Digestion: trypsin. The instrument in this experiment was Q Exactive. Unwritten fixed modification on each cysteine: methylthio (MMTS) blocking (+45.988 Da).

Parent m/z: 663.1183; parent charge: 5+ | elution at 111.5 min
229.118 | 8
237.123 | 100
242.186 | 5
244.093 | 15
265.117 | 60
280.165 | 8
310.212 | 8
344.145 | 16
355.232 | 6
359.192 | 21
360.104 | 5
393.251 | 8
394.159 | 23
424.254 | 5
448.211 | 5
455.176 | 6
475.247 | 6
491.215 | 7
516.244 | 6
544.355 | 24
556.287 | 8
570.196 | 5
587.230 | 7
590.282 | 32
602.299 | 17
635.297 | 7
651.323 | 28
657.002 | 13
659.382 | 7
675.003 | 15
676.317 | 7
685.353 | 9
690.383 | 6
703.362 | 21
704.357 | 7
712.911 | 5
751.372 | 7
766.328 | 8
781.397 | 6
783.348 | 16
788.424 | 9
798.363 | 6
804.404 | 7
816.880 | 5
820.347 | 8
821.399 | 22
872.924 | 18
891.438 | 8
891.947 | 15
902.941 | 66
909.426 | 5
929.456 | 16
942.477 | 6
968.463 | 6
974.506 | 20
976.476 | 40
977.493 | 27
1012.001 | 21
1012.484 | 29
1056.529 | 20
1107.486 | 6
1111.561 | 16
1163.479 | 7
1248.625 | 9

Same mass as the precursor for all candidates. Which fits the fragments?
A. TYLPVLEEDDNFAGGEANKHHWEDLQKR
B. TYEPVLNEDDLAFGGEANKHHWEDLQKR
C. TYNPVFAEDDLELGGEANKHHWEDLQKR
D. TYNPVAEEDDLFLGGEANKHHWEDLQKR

It is B, TYEPVLNEDDLAFGGEANKHHWEDLQKR.

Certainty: 99%
Peak labels: a2 = 237.123, y15²⁺ = 902.941, b2 = 265.117, y16²⁺ = 976.476, b5 = 590.282, y16³⁺ = 651.323, y4 = 544.355, b3 = 394.159, b6 = 703.362, y17²⁺ = 1012.001, y7 = 974.506, y15³⁺ = 602.299, y8 = 1111.561, int DDL = 344.145, y17³⁺ = 675.003, int NE = 244.093, b6-H2O = 685.353, y9 = 1248.625, y6 = 788.424, y8²⁺ = 556.287, int PVL = 310.212, int DL = 229.118, y5 = 659.382, b4 = 491.215, y12²⁺ = 781.397, int PVLN = 424.254, int EDD = 360.104